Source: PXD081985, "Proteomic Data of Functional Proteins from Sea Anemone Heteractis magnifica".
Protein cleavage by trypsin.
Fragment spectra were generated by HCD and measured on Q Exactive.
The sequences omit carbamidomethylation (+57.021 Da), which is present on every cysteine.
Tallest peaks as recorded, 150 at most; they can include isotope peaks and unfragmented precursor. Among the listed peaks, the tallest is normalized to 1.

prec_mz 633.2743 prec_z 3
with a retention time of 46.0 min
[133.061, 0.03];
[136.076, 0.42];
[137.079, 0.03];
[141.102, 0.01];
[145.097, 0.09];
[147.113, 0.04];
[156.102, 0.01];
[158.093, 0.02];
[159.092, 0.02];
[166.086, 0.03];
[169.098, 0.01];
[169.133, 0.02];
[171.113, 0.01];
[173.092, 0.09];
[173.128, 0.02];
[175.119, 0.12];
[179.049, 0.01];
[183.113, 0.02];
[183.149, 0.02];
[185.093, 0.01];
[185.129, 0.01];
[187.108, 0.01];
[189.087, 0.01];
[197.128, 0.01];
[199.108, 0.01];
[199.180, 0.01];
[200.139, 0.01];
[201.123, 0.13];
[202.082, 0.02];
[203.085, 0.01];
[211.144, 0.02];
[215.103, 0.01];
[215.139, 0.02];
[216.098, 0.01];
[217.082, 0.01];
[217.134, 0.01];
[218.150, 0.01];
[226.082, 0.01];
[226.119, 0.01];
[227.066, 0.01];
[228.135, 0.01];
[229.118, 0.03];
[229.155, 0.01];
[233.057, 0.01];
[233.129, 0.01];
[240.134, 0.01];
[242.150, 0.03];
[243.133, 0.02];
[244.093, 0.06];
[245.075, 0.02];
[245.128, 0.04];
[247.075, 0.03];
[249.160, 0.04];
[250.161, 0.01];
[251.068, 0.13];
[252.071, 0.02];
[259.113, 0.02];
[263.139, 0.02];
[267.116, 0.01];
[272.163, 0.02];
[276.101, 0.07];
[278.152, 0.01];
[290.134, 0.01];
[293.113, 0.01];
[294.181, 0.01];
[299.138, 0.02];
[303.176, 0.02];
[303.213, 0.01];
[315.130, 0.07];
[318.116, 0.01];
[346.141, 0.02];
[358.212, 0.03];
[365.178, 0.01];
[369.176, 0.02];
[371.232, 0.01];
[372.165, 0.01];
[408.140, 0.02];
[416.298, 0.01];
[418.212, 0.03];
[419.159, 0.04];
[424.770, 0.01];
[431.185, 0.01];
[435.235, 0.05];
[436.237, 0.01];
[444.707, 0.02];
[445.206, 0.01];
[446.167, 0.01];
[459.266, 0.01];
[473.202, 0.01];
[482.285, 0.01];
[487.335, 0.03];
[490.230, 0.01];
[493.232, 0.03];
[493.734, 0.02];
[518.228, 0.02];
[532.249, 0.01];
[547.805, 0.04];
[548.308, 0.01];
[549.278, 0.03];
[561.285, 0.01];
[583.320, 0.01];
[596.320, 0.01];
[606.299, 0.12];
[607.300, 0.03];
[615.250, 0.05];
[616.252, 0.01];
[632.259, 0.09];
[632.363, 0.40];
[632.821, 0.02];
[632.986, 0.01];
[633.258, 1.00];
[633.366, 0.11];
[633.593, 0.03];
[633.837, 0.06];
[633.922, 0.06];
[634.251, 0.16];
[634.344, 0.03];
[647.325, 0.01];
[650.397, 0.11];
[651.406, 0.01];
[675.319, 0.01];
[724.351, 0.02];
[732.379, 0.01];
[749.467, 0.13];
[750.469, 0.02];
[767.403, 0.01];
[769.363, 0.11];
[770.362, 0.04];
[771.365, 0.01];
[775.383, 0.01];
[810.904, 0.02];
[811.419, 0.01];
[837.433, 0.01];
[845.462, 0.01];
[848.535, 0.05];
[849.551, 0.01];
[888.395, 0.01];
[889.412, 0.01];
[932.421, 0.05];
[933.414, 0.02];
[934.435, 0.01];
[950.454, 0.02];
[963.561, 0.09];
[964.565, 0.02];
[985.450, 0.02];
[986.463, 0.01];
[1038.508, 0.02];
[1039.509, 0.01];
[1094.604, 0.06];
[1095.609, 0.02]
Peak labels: 136.076 -> imm. Y, 137.079 -> imm. Y 13C, 158.093 -> y1-NH3, 175.119 -> y1, 216.098 -> a2, 226.082 -> b2-H2O, 227.066 -> b2-NH3, 244.093 -> b2, 315.130 -> b3, 408.140 -> internal YED, 418.212 -> y3-NH3, 435.235 -> y3, 436.237 -> y3 13C, 446.167 -> b4, 532.249 -> y4-NH3, 549.278 -> y4, 606.299 -> y5, 607.300 -> y5 13C, 769.363 -> y6, 770.362 -> y6 13C, 771.365 -> y6 13C2, 932.421 -> y7
Interpretation: DQAMYEDLYYGNPYR
Confidence: 99%
PTMs: none; Precursor mass error: +1.2 ppm; Intensity explained: 21%; Backbone bonds with an ion: 9 of 14; Observed mass: 1896.801 Da; Residues the ladder does not order: D1-Q2, Y5-L8, P13-Y14